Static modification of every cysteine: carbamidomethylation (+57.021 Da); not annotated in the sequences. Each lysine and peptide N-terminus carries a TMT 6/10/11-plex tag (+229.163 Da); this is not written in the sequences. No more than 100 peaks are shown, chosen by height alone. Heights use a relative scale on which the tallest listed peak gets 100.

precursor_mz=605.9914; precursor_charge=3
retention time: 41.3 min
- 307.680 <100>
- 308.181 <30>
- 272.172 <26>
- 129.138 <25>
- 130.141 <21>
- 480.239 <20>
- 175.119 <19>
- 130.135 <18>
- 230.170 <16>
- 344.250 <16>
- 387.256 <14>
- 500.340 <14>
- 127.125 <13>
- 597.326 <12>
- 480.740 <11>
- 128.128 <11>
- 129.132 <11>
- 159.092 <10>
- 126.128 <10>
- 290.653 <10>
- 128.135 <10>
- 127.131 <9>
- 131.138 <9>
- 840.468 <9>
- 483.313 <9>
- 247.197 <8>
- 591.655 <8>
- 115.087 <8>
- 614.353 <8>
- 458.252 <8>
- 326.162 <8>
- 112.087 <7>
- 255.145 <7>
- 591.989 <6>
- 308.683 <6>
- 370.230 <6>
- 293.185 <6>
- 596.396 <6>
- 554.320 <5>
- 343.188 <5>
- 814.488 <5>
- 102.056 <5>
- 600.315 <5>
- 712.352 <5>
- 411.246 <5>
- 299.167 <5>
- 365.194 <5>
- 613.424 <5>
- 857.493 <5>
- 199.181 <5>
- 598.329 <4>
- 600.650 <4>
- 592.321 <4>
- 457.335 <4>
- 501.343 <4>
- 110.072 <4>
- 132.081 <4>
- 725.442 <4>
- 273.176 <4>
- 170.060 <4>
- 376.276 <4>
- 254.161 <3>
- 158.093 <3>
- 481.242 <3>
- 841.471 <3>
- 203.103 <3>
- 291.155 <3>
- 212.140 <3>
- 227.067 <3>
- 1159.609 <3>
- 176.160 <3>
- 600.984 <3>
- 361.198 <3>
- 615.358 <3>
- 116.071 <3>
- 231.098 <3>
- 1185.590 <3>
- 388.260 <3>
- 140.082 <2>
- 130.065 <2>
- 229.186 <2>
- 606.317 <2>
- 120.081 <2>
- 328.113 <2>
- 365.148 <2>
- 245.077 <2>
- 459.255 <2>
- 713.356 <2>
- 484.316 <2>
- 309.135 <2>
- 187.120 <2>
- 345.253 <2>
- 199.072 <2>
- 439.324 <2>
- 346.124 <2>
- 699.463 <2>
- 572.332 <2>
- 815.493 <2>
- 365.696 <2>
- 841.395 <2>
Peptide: R(+0.98)LIEDTEDWRPR (strong)
Modified residues: citrullination on R1
Precursor mass error: +2.5 ppm
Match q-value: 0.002
Organism: Mus musculus
Measured neutral mass: 1814.952 Da
Assignments: 102.056 immonium E, 112.087 immonium R-17, 126.128 reporter ion, 127.125 reporter ion, 127.131 reporter ion, 128.128 reporter ion, 128.135 reporter ion, 129.132 reporter ion, 129.138 reporter ion, 130.135 reporter ion, 130.141 reporter ion, 131.138 reporter ion, 158.093 y(1)-17, 159.092 immonium W, 175.119 y(1), 203.103 int(TE-28), 227.067 int(ED-18), 230.170 intact tag, 231.098 int(TE), 245.077 int(ED), 254.161 y(2)-18, 255.145 y(2)-17, 272.172 y(2), 273.176 y(2) M+1, 299.167 y(4)-17(2+), 307.680 y(4)(2+), 308.181 y(4)(2+) M+1, 308.683 y(4)(2+) M+2, 328.113 int(EDT-18), 343.188 int(WR), 346.124 int(EDT), 365.194 y(5)(2+), 365.696 y(5)(2+) M+1, 387.256 b(1), 388.260 b(1) M+1, 411.246 y(3)-17, 480.239 y(7)(2+), 480.740 y(7)(2+) M+1, 481.242 y(7)(2+) M+2, 483.313 b(2)-17, 484.316 b(2)-17 M+1, 500.340 b(2), 501.343 b(2) M+1, 596.396 b(3)-17, 597.326 y(4)-17, 598.329 y(4)-17 M+1, 600.315 precursor-17(3+), 600.650 precursor-17(3+) M+1, 600.984 precursor-17(3+) M+2, 613.424 b(3), 614.353 y(4), 615.358 y(4) M+1, 712.352 y(5)-17, 713.356 y(5)-17 M+1, 725.442 b(4)-17, 840.468 b(5)-17, 841.395 y(6)-17, 841.471 b(5)-17 M+1, 857.493 b(5), 1185.590 b(8)-17

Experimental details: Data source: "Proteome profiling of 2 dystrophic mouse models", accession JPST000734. The sample analysed here came from Mus musculus. Conditions of this sample: strain: C57BL/6 background; material: tibialis anterior muscle; health: mixed: healthy and Duchenne muscular dystrophy models; multiplexed genotypes: wild type, mdx, mdx52 (3 mice each); fraction: IEF fraction 37. Digestion enzyme: trypsin. The peptide ions were fragmented by HCD; the mass spectrometer was Q Exactive.